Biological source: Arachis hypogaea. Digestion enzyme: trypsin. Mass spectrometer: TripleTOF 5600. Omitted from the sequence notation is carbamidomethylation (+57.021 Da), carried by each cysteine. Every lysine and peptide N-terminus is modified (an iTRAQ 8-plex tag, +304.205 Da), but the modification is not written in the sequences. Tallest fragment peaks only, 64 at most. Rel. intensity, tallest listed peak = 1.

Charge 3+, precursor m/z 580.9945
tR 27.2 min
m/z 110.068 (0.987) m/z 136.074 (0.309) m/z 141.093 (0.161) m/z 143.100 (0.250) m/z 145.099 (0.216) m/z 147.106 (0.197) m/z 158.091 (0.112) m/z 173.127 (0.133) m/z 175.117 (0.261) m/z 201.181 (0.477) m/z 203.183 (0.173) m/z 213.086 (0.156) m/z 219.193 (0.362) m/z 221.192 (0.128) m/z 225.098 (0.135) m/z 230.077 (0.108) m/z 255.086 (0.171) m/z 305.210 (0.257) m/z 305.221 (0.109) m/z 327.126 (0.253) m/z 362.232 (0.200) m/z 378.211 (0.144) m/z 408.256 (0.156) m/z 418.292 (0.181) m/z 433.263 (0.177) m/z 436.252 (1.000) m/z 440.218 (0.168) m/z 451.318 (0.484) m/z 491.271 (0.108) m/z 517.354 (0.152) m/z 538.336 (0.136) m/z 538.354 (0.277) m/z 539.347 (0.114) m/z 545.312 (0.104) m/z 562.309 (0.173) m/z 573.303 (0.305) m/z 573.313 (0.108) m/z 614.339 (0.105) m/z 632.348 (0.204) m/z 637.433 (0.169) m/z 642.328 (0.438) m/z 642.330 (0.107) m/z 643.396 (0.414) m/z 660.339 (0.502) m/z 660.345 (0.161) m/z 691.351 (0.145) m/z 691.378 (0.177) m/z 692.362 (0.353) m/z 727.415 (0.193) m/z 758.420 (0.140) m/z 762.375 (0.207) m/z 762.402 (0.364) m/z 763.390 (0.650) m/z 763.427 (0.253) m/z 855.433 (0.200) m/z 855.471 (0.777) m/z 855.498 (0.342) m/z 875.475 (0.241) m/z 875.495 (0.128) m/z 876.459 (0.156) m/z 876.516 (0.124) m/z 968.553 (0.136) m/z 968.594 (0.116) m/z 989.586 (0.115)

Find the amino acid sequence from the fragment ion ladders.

The precursor has m/z 580.9945 and charge 3+, which gives a neutral mass of 1739.962 Da.

y series (read from the C-terminus; start 19.018, water plus a proton):
y1 175.117: +156.099 = R
y 643.396: +468.279 = a gap, not read here
y 758.420: +115.024 = D
y 855.471: +97.051 = P
y 968.553: +113.082 = L/I
Whole peptide (MH+) minus the last y ion: 772.42 = a gap, not read here

b ladder as read from the N-terminus, with a proton (1.007) as the base:
b1 436.252: +435.245 = M with the terminal +304.21
b2 573.313: +137.061 = H
b3 660.345: +87.032 = S

From b 660.345, y 968.553 and the neutral mass: 113.08 = L/I

What the steps support is MHSLLPD[468.279]R; they leave the rest open. Mass does not tell L from I, so L stands for either.

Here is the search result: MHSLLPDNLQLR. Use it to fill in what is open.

The gap of 468.279 is NLQL, calculated 468.270.
Its calculated mass is 1739.966 Da, and the precursor gives 1739.962.

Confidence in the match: firm, 99%
Identified fragments: imm. H at 110.068, y1-NH3 at 158.091, y1 at 175.117, b4-H2O++ at 378.211, a1 at 408.256, b1 at 436.252, internal LPDN at 440.218, a2 at 545.312, b2 at 573.313, a3 at 632.348, b3-H2O at 642.330, y5 at 643.396, b3 at 660.345, y6 at 758.420, y7 at 855.471, y8 at 968.553